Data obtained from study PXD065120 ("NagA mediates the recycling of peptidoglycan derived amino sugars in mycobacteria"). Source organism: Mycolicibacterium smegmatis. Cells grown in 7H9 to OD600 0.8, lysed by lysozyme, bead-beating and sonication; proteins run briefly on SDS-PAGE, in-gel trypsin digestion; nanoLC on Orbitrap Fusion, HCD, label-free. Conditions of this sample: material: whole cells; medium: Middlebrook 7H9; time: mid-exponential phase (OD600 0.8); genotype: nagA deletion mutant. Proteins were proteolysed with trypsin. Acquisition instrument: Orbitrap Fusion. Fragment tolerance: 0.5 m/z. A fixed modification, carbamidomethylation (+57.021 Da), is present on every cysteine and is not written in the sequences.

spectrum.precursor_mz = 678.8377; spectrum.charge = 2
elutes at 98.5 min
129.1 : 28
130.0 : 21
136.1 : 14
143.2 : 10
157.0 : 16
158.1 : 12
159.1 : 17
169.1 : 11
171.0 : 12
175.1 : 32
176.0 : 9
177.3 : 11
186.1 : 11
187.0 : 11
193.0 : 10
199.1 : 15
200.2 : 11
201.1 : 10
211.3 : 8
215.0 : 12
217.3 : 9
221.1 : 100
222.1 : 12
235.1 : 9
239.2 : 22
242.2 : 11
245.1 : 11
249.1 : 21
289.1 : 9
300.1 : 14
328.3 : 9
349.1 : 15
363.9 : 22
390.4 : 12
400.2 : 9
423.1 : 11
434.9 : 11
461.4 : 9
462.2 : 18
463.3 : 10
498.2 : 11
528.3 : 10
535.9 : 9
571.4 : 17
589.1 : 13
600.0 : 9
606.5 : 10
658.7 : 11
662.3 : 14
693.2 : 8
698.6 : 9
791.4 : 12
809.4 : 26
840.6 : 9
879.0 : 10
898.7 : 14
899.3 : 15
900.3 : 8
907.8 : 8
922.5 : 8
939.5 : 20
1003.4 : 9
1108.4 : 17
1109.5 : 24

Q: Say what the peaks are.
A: y(3) at 349.1; y(4) at 462.2; y(6) at 662.3; y(7) at 809.4; y(8) at 922.5; y(10) at 1108.4; b(2) at 249.1; y(2)-NH3 at 245.1; y(7)-H2O at 791.4; a(2) at 221.1

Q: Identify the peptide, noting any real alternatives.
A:
1. TFDALFAELSDK: very high, 99%

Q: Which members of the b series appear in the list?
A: b2.

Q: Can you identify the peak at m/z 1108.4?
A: The annotation at m/z 1108.4 is y(10), which stands for the last 10 residues (DALFAELSDK), charge 1+.

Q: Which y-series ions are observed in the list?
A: y3, y4, y6, y7, y8 and y10.

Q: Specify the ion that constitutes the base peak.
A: It is a(2) at m/z 221.1: the first 2 residues (TF), charge 1+, minus CO.